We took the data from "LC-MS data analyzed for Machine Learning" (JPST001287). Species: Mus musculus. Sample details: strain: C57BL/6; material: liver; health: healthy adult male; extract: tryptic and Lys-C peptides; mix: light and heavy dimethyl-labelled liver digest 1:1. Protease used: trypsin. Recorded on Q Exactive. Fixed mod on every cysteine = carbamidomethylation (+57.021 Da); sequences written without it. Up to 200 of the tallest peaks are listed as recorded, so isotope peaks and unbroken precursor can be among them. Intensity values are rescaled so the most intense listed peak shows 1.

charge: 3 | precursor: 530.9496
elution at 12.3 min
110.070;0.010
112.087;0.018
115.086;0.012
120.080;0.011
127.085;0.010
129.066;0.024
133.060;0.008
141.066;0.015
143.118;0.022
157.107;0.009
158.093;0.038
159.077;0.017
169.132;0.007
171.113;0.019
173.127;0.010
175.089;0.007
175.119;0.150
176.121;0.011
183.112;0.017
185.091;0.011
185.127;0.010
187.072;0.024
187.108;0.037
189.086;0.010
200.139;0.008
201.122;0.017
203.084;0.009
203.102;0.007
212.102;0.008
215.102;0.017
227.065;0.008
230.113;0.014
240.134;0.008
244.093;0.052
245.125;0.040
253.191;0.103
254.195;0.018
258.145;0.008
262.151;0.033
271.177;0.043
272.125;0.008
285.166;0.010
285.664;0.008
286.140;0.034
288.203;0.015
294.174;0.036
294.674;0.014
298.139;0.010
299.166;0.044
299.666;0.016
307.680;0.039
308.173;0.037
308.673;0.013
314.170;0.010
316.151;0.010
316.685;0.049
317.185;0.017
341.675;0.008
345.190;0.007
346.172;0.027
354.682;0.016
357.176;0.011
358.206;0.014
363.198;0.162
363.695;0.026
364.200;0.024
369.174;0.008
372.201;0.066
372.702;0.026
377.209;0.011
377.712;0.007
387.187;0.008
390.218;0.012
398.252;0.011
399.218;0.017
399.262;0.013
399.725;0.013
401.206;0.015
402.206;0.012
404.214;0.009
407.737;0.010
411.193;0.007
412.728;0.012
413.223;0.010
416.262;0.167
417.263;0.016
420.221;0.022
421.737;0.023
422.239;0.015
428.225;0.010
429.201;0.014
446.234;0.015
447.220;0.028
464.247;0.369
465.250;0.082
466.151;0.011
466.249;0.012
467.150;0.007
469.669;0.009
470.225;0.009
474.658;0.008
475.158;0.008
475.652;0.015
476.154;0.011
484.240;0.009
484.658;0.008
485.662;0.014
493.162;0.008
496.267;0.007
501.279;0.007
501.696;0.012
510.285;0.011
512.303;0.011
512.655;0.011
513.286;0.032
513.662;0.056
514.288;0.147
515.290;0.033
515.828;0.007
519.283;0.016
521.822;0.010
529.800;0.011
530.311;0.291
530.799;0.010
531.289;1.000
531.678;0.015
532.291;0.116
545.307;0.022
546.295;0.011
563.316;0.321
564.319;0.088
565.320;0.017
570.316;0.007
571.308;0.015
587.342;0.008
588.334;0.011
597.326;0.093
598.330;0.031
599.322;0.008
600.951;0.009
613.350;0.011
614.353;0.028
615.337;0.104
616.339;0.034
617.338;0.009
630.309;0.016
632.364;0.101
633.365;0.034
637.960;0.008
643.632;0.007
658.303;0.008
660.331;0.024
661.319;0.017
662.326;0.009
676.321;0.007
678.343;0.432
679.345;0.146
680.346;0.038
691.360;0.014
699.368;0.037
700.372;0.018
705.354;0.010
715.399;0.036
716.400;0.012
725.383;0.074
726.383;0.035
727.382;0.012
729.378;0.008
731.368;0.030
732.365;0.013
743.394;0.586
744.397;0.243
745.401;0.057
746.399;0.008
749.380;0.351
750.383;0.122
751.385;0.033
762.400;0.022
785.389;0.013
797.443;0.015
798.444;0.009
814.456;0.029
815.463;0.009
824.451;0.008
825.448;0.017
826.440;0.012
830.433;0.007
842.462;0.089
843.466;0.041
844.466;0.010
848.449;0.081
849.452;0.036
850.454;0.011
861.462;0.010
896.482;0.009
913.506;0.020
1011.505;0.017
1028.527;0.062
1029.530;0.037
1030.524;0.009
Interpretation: LK(+28.03)EDTQVADVTTSR, 85%
Modified residues: dimethylation on K2
Theoretical neutral mass: 1589.8261 Da
Bonds covered: 12 of 13
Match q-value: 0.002
Protein match: Fatty acid synthase (Fasn, P19096)
Position in protein: 1070-1083
Organism: Mus musculus
Residues the ladder does not order: L1-K2
Peak labels: 112.087: immonium R-NH3 | 143.118: internal VA-CO | 157.107: y1-H2O | 158.093: y1-NH3 | 159.077: internal AD-CO | 171.113: internal VA | 173.127: internal VT-CO | 175.119: y1 | 176.121: y1 isotope | 183.112: internal VT-H2O | 185.091: internal TT-H2O | 187.072: internal AD | 187.108: internal DV-CO | 189.086: internal TS | 201.122: internal VT | 203.102: internal TT | 212.102: internal TQ-H2O | 215.102: internal DV | 230.113: internal TQ | 245.125: y2-NH3 | 253.191: b2-NH3 | 254.195: b2-NH3 isotope | 262.151: y2 | 286.140: internal VAD | 298.139: internal DVT-H2O | 299.166: b5-H2O^2 | 299.666: b5-H2O^2 isotope | 308.173: b5^2 | 308.673: b5^2 isotope | 316.151: internal DVT | 345.190: y3-H2O | 346.172: y3-NH3 | 363.198: y3 | 364.200: y3 isotope | 372.201: b6^2 | 372.702: b6^2 isotope | 387.187: internal ADVT | 399.262: b3 | 401.206: internal K(+28.03)ED | 412.728: b7-H2O^2 | 413.223: b7-NH3^2 | 421.737: b7^2 | 422.239: b7^2 isotope | 446.234: y4-H2O | 447.220: y4-NH3 | 464.247: y4 | 465.250: y4 isotope | 466.249: y4 2nd isotope | 514.288: b4 | 515.290: b4 isotope | 545.307: y5-H2O | 563.316: y5 | 564.319: y5 isotope | 565.320: y5 2nd isotope | 587.342: a5 | 597.326: b5-H2O | 598.330: b5-H2O isotope | 615.337: b5 | 616.339: b5 isotope | 617.338: b5 2nd isotope | 660.331: y6-H2O | 661.319: y12^2 | 678.343: y6 | 679.345: y6 isotope | 680.346: y6 2nd isotope | 715.399: a6 | 716.400: a6 isotope | 725.383: b6-H2O | 726.383: b6-H2O isotope | 727.382: b6-H2O 2nd isotope | 731.368: y7-H2O | 732.365: y7-H2O isotope | 743.394: b6 | 744.397: b6 isotope | 745.401: b6 2nd isotope | 746.399: b6 3rd isotope | 749.380: y7 | 750.383: y7 isotope | 751.385: y7 2nd isotope | 824.451: b7-H2O | 830.433: y8-H2O | 842.462: b7 | 843.466: b7 isotope | 844.466: b7 2nd isotope | 848.449: y8 | 849.452: y8 isotope | 850.454: y8 2nd isotope | 896.482: b8-NH3 | 913.506: b8 | 1011.505: b9-NH3 | 1028.527: b9 | 1029.530: b9 isotope | 1030.524: b9 2nd isotope